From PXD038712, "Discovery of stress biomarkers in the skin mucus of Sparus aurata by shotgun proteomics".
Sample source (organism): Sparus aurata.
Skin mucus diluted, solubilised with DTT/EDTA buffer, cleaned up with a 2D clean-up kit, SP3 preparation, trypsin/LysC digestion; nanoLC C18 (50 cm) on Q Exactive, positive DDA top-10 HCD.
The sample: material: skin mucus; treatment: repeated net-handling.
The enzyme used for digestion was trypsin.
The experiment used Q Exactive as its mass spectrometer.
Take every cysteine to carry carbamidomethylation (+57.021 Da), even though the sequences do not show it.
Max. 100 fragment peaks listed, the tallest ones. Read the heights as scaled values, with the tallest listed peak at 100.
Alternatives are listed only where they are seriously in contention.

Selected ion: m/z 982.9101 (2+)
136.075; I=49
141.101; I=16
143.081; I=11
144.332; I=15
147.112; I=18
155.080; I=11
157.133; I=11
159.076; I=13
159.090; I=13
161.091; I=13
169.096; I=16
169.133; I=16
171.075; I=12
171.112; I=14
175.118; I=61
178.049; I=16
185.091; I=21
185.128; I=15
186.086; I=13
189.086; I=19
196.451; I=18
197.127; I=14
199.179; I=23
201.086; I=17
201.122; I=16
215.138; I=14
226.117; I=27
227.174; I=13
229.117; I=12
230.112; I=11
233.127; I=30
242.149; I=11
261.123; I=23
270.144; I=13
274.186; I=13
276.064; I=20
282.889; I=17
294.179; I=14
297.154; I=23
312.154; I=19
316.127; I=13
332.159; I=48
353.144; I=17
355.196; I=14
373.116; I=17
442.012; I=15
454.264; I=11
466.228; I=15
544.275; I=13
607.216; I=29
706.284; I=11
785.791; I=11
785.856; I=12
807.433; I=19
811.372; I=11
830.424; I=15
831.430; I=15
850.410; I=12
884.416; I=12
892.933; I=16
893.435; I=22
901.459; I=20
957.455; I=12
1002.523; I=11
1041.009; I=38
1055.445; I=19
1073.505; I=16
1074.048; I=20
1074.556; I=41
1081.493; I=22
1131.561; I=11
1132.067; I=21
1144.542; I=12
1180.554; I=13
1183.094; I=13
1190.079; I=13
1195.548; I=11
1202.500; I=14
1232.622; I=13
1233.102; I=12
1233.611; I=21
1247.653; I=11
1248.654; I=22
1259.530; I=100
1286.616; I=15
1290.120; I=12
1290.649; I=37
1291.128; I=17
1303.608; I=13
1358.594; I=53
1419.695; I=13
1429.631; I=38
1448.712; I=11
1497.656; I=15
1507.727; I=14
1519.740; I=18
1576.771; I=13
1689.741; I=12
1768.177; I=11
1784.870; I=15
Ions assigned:
- 175.118: y1 +R
- 811.372: y6
- 1055.445: y8 +ED
- 1202.500: y9 +F
- 1259.530: y10 +G
- 1358.594: y11 +V
- 1429.631: y12 +A
- 1689.741: y14 +PY
- 276.064: b2 +CD
- 373.116: b3 +P
- 607.216: b5 +YA
- 706.284: b6 +V
- 332.159: int. PYA
- 136.075: Y immonium
Suggested sequence: CDPYAVGFEDCESFLR - 0.99
Mods: only the fixed ones
Formula: C85H121N21O29S2
Bonds covered: 9 of 15
From protein: Protein phosphatase 1, regulatory subunit 13 like (ppp1r13l, A0A671XLK4)
Protein positions: 705-720
Taxon: Sparus aurata